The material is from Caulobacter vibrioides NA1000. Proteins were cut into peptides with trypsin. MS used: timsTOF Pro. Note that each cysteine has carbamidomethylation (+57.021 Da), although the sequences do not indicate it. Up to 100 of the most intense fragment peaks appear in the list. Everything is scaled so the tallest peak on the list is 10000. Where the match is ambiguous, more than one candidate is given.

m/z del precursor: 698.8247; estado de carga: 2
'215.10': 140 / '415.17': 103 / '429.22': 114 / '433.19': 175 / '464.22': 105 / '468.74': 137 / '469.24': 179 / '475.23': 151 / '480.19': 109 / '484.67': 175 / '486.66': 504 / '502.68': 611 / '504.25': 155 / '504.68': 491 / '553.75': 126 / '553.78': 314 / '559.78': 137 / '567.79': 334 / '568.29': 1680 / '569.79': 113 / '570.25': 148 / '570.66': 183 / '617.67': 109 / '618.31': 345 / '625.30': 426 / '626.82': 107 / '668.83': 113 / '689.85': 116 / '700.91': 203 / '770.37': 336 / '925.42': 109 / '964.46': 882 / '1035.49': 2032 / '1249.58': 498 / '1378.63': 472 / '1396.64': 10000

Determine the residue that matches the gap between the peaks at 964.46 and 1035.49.
A gap of 71.03 fits alanine (A), residue mass 71.04.

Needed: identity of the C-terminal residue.
Glutamate, E.

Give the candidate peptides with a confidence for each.
1) TSQRPAEGHAVDE	99%

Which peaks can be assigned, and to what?
1396.64 is parent, 1035.49 is b10, 964.46 is b9, 1249.58 is b12, 625.30 is b12²⁺, 770.37 is b7, 567.79 is b11²⁺, 433.19 is y4, 570.25 is y5